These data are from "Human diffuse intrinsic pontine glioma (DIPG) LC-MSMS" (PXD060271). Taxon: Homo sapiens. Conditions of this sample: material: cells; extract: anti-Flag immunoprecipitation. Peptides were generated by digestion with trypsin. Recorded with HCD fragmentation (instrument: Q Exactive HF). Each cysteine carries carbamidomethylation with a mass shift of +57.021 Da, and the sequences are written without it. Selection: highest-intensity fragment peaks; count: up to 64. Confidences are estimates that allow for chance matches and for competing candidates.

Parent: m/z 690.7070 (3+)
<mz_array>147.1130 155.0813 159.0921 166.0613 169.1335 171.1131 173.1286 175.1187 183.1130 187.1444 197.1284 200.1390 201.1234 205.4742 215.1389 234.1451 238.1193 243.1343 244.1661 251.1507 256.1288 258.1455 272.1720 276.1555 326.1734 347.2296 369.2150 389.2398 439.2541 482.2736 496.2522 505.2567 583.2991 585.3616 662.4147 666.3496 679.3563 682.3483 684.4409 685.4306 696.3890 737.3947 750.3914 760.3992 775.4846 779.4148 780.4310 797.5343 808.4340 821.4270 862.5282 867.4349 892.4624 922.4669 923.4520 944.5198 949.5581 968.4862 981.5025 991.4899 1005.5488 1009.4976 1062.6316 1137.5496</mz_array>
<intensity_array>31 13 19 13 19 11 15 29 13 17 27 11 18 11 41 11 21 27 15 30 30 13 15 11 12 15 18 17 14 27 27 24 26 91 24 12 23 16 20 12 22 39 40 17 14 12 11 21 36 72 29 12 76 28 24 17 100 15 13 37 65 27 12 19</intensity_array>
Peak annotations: 147.1130 [y1], 251.1507 [b2], 258.1455 [y2-18], 276.1555 [y2], 389.2398 [y3], 439.2541 [int. PVIE], 583.2991 [b5], 585.3616 [y5], 679.3563 [b6-17], 696.3890 [b6], 779.4148 [b7-18], 808.4340 [y14(2+)], 867.4349 [b8-17]
Putative peptide: IHFGQITSNQM[+15.9949]LVPVIEK
Chance of being right: 99%
Modified residues: oxidation on M11; Intensity explained: 21%; Bonds covered: 8 of 17; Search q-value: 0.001; Source protein: WD repeat-containing protein 3 (WDR3, Q9UNX4); Protein positions: 862-879; Observed mass: 2069.099 Da